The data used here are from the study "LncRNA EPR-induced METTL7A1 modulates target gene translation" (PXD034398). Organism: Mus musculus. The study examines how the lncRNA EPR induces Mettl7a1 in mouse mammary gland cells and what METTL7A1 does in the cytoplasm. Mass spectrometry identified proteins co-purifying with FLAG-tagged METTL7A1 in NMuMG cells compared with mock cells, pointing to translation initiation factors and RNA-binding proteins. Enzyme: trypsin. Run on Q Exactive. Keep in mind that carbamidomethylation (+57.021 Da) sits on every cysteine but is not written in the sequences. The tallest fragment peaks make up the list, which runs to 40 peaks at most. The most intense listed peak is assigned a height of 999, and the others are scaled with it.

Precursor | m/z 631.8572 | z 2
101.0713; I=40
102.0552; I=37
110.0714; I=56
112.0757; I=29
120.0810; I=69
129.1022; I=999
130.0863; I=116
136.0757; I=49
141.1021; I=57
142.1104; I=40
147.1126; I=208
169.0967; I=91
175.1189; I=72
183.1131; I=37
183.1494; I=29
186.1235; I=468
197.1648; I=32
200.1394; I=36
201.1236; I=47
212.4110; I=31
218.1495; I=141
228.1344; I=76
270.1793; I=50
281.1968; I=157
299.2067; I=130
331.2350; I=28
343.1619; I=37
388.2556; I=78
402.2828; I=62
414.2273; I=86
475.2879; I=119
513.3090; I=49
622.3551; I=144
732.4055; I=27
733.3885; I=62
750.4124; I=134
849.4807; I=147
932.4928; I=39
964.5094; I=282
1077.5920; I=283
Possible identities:
1. GKLDVQFSGLAK, probability 99%
PTMs: none | Chemical formula: C57H95N15O17 | Calculated monoisotopic mass: 1261.7030 Da | Mass error: -2.5 ppm | Explained intensity: 84% | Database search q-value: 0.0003
Ion assignments:
ion	m/z
y1-H2O	129.1022
b2	186.1235
y10	1077.5920
y9	964.5094
y1	147.1126
b3-H2O	281.1968
y8	849.4807
y6	622.3551
y2	218.1495
y7	750.4124
b3	299.2067
y5	475.2879
y1-NH3	130.0863
b2-NH3	169.0967
y4	388.2556
internal VQ	228.1344
imm. F	120.0810
y7-NH3	733.3885
y2-NH3	201.1236
imm. Q	101.0713
internal DVQ	343.1619
y2-H2O	200.1394
y3	331.2350
y7-H2O	732.4055